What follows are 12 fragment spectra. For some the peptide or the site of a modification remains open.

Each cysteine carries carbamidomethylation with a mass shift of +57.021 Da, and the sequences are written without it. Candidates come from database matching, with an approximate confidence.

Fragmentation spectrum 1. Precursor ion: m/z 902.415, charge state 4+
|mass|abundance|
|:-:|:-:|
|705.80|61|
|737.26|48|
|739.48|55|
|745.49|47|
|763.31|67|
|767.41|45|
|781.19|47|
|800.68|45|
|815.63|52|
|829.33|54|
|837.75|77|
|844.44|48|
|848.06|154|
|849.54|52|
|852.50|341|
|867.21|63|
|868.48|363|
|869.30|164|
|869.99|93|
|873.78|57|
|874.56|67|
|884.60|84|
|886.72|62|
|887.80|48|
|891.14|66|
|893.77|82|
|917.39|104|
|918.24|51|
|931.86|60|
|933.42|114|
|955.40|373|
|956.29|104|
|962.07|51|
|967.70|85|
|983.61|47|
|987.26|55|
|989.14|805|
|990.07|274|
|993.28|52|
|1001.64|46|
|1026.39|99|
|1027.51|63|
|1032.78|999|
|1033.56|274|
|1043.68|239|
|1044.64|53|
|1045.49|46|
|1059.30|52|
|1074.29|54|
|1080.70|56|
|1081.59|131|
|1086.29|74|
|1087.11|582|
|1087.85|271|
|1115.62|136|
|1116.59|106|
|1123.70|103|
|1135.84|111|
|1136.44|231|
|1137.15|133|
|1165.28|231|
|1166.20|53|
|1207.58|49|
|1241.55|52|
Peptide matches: unidentified

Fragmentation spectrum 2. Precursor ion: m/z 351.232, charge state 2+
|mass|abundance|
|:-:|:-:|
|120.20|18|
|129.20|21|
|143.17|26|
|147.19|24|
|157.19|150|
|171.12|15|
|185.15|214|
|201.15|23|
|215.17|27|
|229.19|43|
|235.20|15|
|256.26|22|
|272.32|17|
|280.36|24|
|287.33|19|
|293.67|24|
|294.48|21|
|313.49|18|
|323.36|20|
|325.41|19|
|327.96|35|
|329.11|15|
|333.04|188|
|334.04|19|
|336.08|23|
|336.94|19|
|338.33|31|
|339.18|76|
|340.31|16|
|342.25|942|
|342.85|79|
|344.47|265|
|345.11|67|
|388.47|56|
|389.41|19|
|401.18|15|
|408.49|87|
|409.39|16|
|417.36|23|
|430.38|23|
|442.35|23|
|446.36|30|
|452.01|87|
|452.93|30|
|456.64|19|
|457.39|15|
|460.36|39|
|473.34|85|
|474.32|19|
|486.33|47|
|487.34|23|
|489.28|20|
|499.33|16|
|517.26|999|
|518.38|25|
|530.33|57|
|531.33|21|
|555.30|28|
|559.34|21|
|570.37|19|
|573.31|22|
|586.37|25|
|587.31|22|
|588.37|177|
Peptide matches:
  LASAVLK (80%)
Ions assigned:
y5 517.26
parent-H2O^2 342.25
b2 185.15
y6 588.37
a2 157.19
b6 555.30
y5 13C 518.38
y1 147.19
b5 442.35

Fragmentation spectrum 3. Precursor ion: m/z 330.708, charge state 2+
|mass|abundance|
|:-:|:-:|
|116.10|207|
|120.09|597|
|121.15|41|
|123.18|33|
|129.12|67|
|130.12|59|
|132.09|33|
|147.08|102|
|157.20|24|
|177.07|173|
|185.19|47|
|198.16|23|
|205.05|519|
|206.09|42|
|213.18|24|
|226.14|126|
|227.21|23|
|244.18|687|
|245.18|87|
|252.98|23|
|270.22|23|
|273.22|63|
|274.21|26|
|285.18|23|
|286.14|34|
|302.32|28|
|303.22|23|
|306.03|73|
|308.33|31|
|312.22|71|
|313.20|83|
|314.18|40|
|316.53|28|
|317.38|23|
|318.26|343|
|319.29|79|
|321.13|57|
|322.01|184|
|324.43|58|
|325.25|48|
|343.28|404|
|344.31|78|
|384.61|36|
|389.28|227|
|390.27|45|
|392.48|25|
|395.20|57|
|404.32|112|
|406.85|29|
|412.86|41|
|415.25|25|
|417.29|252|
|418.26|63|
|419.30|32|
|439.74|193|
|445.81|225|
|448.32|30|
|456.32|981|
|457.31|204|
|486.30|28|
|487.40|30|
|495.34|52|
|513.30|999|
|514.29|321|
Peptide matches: no peptide assigned

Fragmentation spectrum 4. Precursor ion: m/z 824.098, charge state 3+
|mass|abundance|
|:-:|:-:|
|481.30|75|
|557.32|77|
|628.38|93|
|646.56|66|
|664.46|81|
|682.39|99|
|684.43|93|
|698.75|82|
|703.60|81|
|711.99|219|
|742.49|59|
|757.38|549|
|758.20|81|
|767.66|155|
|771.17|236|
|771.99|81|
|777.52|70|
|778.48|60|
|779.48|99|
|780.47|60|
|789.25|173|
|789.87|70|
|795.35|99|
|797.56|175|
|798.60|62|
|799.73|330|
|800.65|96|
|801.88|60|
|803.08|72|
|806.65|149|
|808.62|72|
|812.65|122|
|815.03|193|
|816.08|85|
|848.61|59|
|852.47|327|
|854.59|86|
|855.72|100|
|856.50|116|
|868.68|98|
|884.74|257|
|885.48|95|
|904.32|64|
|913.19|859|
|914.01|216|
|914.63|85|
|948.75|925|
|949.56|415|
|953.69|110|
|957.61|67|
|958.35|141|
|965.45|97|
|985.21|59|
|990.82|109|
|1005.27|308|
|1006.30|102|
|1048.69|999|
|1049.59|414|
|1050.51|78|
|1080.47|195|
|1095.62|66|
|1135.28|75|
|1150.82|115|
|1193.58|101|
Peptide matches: none found

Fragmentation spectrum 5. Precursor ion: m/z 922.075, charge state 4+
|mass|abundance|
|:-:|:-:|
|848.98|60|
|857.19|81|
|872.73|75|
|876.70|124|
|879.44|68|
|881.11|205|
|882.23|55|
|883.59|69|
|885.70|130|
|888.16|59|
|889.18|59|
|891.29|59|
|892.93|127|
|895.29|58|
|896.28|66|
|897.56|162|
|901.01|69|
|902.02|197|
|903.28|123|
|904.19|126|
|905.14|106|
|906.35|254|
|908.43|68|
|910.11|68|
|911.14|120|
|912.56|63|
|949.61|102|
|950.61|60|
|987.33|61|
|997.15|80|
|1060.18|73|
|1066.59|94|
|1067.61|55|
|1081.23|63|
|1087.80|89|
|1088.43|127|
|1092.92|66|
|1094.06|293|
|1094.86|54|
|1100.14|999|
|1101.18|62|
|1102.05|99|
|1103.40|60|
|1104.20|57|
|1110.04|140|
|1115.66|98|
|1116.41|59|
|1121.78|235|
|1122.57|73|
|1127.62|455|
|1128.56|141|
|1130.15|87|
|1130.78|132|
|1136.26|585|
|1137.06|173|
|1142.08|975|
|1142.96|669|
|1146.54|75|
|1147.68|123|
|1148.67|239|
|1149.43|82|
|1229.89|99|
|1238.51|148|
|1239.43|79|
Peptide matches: no reliable match

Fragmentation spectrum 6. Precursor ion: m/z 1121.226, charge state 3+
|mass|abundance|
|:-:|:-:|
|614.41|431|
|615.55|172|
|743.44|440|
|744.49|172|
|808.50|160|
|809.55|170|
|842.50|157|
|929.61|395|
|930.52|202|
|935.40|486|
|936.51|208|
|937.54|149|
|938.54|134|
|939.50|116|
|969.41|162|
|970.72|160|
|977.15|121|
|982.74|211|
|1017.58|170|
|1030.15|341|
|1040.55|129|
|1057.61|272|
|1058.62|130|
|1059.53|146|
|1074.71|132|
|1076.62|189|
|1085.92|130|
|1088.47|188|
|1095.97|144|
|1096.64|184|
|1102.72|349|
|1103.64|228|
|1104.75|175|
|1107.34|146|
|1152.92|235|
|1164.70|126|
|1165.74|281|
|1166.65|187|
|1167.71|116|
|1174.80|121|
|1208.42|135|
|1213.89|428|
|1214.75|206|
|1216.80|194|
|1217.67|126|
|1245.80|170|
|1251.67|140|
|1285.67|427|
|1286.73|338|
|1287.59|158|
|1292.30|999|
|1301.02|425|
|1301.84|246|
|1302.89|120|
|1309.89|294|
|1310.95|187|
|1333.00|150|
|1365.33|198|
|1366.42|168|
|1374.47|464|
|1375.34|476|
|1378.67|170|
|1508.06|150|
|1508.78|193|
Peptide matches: no peptide assigned

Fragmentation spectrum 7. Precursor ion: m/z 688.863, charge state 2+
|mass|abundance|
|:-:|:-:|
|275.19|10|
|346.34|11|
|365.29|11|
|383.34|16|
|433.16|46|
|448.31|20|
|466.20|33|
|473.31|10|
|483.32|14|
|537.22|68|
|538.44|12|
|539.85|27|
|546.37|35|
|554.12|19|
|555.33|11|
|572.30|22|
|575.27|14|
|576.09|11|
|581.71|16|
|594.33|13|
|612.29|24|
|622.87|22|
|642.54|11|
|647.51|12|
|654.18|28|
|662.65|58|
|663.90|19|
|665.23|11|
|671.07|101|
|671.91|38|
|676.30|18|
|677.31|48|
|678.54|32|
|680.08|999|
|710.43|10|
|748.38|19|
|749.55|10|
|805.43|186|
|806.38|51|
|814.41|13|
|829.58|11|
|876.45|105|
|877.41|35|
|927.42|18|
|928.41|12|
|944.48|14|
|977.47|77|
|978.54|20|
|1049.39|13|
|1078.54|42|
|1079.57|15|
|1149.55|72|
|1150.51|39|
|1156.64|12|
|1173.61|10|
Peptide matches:
  QVATTAGAMLSAAGK (90%)
Ions assigned:
parent-H2O^2 680.08
y9 805.43
y10 876.45
y11 977.47
y13 1149.55
y9 13C 806.38
y7 677.31
y5 433.16
y12 1078.54
y13 13C 1150.51
y6 546.37
y10 13C 877.41
y12^2 539.85
b7-NH3 612.29
b6 572.30
y11 13C 978.54
y12 13C 1079.57

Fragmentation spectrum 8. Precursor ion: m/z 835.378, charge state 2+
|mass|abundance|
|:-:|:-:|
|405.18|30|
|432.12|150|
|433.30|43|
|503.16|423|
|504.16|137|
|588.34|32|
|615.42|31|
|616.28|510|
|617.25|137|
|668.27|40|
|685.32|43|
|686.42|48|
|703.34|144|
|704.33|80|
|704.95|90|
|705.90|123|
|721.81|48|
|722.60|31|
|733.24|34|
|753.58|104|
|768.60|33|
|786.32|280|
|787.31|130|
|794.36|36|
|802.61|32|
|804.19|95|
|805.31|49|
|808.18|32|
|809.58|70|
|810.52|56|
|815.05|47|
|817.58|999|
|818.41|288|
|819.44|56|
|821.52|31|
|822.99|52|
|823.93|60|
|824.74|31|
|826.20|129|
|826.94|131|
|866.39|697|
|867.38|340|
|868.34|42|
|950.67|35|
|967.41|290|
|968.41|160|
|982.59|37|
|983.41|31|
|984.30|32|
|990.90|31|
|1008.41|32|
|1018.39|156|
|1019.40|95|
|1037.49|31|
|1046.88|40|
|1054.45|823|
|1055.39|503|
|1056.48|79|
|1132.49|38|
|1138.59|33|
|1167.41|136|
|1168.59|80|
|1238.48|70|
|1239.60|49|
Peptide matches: no reliable match

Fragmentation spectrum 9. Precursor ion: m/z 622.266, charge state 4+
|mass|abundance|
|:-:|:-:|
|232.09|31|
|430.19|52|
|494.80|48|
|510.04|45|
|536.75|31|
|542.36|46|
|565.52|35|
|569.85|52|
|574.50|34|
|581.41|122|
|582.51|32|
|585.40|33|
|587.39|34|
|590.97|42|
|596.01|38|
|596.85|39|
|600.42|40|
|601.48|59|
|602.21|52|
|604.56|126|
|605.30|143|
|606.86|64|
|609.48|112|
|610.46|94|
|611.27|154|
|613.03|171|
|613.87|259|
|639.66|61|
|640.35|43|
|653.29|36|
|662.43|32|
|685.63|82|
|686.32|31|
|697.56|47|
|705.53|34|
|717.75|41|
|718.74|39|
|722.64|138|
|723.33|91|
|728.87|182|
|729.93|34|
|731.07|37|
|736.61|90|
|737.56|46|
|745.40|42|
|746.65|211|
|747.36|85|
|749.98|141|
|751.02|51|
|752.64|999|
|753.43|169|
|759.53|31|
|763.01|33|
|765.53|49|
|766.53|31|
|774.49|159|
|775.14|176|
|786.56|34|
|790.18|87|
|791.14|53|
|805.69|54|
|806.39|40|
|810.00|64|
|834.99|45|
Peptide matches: not identified

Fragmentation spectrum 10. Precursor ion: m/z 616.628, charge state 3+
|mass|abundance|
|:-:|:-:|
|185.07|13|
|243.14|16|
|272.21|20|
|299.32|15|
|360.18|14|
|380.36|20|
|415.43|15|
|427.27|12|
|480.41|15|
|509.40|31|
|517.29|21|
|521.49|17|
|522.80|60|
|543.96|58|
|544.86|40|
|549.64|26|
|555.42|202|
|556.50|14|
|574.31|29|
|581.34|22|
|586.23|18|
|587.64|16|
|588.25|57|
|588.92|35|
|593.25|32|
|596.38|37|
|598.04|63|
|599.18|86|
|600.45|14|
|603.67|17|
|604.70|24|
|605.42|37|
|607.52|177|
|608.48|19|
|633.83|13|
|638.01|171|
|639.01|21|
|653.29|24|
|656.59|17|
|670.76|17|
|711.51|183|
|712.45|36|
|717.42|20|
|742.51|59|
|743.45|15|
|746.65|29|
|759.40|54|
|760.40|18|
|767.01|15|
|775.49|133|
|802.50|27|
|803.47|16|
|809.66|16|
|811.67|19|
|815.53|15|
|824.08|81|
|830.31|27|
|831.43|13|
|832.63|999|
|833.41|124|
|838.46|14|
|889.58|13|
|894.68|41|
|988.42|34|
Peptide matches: no peptide assigned

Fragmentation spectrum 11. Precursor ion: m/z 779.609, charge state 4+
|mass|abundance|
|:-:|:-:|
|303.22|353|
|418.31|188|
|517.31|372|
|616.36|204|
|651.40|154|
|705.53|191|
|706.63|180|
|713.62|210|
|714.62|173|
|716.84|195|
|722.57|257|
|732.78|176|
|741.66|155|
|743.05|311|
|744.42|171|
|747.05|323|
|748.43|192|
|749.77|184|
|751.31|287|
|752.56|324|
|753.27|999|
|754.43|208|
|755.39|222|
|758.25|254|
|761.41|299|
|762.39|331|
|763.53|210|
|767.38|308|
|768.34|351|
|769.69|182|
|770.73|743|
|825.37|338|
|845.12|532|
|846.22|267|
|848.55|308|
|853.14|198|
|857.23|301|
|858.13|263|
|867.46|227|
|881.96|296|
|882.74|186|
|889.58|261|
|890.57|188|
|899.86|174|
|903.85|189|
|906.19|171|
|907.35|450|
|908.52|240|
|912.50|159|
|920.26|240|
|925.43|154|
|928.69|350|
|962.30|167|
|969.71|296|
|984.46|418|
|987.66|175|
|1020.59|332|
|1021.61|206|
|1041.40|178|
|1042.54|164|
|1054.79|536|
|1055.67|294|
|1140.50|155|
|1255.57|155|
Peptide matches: no reliable match

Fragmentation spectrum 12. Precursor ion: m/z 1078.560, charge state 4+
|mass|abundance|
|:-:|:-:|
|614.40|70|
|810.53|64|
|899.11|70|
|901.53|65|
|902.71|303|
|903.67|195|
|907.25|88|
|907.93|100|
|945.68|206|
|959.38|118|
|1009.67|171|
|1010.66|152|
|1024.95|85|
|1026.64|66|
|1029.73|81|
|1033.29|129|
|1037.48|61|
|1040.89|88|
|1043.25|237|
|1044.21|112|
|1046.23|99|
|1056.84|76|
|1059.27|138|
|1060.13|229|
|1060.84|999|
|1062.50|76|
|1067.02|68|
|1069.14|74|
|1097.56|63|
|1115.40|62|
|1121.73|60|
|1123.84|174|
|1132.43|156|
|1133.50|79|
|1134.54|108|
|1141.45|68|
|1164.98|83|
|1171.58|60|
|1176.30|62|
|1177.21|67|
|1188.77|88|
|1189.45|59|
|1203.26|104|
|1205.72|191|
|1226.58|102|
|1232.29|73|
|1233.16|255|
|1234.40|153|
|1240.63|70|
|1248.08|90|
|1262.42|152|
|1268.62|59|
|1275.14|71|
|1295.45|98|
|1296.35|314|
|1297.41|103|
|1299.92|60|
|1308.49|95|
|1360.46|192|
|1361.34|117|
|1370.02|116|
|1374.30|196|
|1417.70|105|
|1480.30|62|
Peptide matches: no peptide assigned

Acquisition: Source organism: Magallana gigas. The proteins were cleaved with trypsin. Fragments were measured at unit resolution, so match them within 0.5 m/z.